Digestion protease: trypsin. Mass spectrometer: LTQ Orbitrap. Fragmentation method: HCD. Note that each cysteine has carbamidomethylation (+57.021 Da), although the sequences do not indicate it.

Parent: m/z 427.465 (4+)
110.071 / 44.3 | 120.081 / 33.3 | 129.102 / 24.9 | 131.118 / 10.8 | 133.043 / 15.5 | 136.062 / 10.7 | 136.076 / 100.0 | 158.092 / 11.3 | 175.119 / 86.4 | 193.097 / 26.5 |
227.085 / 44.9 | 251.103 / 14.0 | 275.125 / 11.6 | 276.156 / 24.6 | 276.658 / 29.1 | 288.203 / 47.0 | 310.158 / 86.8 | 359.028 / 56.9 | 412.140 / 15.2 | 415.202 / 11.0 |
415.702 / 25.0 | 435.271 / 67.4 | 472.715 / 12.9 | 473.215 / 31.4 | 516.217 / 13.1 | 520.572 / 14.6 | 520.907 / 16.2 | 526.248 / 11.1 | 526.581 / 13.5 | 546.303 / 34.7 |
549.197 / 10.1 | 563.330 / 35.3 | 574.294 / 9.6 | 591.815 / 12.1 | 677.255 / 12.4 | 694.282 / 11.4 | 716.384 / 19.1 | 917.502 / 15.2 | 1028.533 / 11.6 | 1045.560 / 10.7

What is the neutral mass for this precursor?
1705.831 Da, found by subtracting 1.00728 from the m/z and multiplying the difference by 4.

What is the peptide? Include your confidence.
LCNHHQK(+226.08)QFIR - 90%

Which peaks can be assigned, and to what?
175.119 -> y1, 288.203 -> y2, 435.271 -> y3, 563.330 -> y4, 917.502 -> y5, 1045.560 -> y6, 591.815 -> y7++, 158.092 -> y1-NH3, 546.303 -> y4-NH3, 1028.533 -> y6-NH3, 412.140 -> int(CNH), 549.197 -> int(CNHH), 110.071 -> imm(H), 120.081 -> imm(F), 133.043 -> imm(C(cam))

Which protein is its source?
Ligand dependent nuclear receptor corepressor (Lcor, A0A571BF12), residues 137 to 147.

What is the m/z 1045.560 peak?
It is y6 at m/z 1045.560: the last 6 residues (QKQFIR), charge 1+.

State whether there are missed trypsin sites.
No missed sites.

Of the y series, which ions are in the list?
y1, y2, y3, y4, y5, y6 and y7.